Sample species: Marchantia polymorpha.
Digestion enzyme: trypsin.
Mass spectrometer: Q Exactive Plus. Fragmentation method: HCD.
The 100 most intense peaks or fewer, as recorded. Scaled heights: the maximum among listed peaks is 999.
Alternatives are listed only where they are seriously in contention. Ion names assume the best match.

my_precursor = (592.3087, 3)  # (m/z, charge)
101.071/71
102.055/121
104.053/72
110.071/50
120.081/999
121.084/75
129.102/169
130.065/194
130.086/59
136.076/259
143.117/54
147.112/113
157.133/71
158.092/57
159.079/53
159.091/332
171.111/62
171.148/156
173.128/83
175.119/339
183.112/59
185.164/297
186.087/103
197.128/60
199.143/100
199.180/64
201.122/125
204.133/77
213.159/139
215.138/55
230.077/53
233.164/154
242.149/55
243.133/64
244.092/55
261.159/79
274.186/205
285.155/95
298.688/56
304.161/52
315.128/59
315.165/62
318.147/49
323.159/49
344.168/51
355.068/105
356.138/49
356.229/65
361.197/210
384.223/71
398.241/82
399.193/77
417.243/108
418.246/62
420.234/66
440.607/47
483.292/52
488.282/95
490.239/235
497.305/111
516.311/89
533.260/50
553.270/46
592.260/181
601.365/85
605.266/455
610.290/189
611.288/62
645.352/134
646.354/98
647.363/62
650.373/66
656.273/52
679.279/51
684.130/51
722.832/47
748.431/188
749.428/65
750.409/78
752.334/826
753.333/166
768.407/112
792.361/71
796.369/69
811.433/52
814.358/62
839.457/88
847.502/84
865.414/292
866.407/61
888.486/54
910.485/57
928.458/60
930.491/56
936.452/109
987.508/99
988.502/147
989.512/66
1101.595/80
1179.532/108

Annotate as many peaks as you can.
175.119: y1 +R, 361.197: y2 +W, 490.239: y3 +E, 605.266: y4 +D, 752.334: y5 +F, 865.414: y6 +L, 936.452: y7 +A, 1179.532: y10 +GDA, 213.159: b2 +IV, 398.241: b4 +AN, 497.305: b5 +V, 839.457: b9, 158.092: y1-NH3, 344.168: y2-NH3, 750.409: b8-H2O, 185.164: a2, 143.117: VA-CO internal, 171.111: VA internal, 171.148: VV-CO internal, 186.087: AN internal, 199.143: VV internal, 233.164: LF-CO internal, 244.092: GDA internal, 261.159: LF internal, 285.155: VAN internal, 315.128: GDAA internal, 384.223: VANV internal, 102.055: Imm-E, 120.081: Imm-F, 159.091: Imm-W, 121.084: Imm-F iso1, 753.333: y5 iso1

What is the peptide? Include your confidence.
IVANVVGDAALFDEWR
Estimated confidence: 0.99

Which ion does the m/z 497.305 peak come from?
The peak at m/z 497.305 is assigned to b5, which represents the first 5 residues (IVANV), charge 1+.

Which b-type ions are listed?
b2, b4, b5 and b9.

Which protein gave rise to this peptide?
Aspartate aminotransferase (Mp_1g17920, A0AAF6ARD4), residues 395 to 410; number of other genes with the same peptide: 1.